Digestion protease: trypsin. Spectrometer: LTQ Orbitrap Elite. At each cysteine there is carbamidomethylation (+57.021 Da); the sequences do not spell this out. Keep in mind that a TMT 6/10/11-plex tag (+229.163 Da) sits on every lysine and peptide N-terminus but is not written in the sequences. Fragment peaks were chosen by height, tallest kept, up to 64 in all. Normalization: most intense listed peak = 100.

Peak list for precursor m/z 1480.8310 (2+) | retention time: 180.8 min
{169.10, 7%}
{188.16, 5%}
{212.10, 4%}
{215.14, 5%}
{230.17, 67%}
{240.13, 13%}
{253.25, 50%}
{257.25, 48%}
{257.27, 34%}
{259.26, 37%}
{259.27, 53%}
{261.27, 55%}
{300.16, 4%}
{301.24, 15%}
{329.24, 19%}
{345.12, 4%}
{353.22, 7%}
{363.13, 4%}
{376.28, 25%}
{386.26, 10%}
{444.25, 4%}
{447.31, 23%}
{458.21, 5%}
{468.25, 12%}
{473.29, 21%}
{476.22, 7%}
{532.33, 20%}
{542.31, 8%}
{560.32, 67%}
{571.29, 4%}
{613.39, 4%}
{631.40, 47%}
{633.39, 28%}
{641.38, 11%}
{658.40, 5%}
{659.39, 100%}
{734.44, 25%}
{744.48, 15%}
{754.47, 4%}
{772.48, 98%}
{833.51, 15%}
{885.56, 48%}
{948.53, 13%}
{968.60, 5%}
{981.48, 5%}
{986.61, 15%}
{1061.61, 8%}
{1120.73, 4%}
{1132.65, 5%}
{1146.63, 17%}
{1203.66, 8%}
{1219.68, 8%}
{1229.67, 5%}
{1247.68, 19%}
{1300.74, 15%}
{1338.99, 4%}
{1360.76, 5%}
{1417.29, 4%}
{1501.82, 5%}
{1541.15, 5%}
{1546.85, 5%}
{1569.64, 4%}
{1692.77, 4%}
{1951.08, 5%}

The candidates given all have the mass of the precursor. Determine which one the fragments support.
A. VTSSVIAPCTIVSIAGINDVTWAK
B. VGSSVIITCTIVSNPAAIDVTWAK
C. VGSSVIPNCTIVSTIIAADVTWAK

Selected: B, VGSSVIITCTIVSNPAAIDVTWAK. b and y ions matched: 7 for A, 22 for B and 12 for C.

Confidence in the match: near certain
Explained peaks:
659.39 → b5
772.48 → b6
560.32 → b4
230.17 → tag ion
885.56 → b7
631.40 → a5
633.39 → y3
376.28 → y1
734.44 → y4
447.31 → y2
473.29 → b3
532.33 → a4
329.24 → b1
1247.68 → b10
1146.63 → b9
301.24 → a1
1300.74 → y10
986.61 → b8
744.48 → a6
833.51 → y5
240.13 → int PAA
948.53 → y6
468.25 → int PAAID
641.38 → b5-H2O
386.26 → b2
1061.61 → y7
1219.68 → a10
542.31 → b4-H2O
169.10 → int PA
476.22 → int ITCT
353.22 → int PAAI
1360.76 → b11
1229.67 → b10-H2O
968.60 → b8-H2O
1501.82 → y12
1132.65 → y8
215.14 → int IT
1546.85 → b13
754.47 → b6-H2O
363.13 → int TCT
300.16 → int AID
212.10 → int NP
345.12 → int TCT-H2O